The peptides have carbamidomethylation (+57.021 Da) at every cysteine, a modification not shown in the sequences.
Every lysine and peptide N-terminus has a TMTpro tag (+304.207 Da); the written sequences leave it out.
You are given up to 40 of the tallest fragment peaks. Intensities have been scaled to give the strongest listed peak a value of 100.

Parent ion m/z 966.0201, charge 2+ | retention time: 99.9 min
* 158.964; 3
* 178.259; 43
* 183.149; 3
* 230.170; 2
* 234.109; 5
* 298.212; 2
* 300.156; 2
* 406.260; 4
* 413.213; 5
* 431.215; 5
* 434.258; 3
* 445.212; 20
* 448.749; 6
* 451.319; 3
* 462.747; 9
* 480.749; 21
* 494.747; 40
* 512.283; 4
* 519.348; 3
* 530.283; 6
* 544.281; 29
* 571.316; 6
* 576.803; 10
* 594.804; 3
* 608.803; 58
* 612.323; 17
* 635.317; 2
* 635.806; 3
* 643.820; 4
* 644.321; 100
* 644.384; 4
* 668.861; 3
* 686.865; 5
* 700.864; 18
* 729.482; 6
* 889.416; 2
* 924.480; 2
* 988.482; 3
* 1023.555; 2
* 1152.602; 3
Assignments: 644.321 [b9(2+)], 608.803 [b8(2+)], 544.281 [b7(2+)], 700.864 [b10(2+)], 571.316 [b2], 234.109 [y2], 406.260 [a1], 434.258 [b1], 635.806 [b9-NH3(2+)], 1152.602 [b8-CH4SO], 988.482 [b6], 635.317 [b9-H2O(2+)], 889.416 [b5], 298.212 [internal-ALI], 1023.555 [b7-CH4SO], 300.156 [internal-VEA]
Plausible peptides:
  EHM(ox)GNVVEALIALTN: 99%
PTMs: oxidation on M3; Calculated mass: 1930.0155 Da; Precursor mass error: +5.3 ppm; Neutral mass: 1930.026 Da

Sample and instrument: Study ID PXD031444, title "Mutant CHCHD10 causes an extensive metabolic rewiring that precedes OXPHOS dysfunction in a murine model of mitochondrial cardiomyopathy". Sample origin: Mus musculus. The sample: material: heart. Digestion enzyme: trypsin. Instrument: Orbitrap Fusion Lumos, HCD.